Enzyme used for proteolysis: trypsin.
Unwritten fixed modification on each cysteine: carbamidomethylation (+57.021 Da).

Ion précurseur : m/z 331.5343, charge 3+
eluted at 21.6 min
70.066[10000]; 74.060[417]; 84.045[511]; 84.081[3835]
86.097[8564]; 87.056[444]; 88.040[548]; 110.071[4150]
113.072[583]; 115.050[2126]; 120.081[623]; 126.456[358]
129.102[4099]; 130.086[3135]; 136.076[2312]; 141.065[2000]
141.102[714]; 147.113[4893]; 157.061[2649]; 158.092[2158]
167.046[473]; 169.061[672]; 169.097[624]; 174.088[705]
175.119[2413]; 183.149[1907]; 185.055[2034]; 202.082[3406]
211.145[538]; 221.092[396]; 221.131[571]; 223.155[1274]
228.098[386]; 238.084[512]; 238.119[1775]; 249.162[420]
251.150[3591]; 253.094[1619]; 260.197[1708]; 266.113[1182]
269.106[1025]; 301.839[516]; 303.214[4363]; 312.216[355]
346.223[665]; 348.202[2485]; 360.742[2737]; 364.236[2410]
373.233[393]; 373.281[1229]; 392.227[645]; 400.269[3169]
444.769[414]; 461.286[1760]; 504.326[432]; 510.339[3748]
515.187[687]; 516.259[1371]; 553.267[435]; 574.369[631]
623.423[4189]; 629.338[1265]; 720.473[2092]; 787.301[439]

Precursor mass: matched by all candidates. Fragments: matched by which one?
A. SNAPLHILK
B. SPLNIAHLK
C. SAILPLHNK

A; SNAPLHILK.

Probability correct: 99%
Fragment ions: 70.07: Imm-P; 74.06: y1++; 84.08: Imm-K-NH3; 86.10: Imm-L/I; 87.06: Imm-N; 110.07: Imm-H; 129.10: y1-H2O; 130.09: y1-NH3; 141.10: internal-AP-CO; 147.11: y1; 169.10: internal-AP; 174.09: a2; 183.15: internal-PL-CO; 185.06: b2-NH3; 202.08: b2; 211.15: internal-PL; 223.16: internal-LH-CO; 251.15: internal-LH; 260.20: y2; 312.22: y5++; 348.20: internal-PLH; 360.74: y6++; 364.24: internal-LHI; 373.28: y3; 444.77: y8-NH3++; 461.29: internal-PLHI; 510.34: y4; 574.37: internal-PLHIL; 623.42: y5; 720.47: y6